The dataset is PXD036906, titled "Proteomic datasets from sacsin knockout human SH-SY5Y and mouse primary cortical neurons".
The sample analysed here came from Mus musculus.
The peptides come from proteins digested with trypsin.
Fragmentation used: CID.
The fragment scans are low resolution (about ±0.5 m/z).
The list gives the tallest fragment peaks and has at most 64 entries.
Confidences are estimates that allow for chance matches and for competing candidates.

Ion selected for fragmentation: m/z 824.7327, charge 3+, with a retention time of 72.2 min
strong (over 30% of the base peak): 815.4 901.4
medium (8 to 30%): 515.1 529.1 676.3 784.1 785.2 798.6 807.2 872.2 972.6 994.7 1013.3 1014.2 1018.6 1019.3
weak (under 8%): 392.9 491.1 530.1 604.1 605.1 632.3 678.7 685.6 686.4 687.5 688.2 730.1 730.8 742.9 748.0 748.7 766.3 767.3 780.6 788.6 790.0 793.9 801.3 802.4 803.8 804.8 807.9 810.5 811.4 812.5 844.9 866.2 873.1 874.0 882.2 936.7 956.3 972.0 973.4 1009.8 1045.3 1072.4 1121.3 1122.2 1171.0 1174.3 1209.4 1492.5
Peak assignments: b3 at 515.1, y5 at 529.1, y5 M+1 at 530.1, y12^2 at 632.3, b10^2 at 678.7, y14^2 at 730.1, y8 at 784.1, y8 M+1 at 785.2, b13^2 at 844.9, a6 at 872.2, y10 at 956.3, b16^2 at 972.6, b7 at 1013.3, b7 M+1 at 1014.2, b9 at 1209.4
Best match: [+229.1629]-GEVPQC[+57.0215]LPVFC[+57.0215]GDPGTPAEGR - 90%
Formula: C103[13C]4H167N28[15N]O34S2
Theoretical neutral mass: 2471.1776 Da
Bond coverage: 7 of 20
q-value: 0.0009
Source protein: CUB and sushi domain-containing protein 1 (Csmd1, Q923L3)
Neutral mass: 2471.176 Da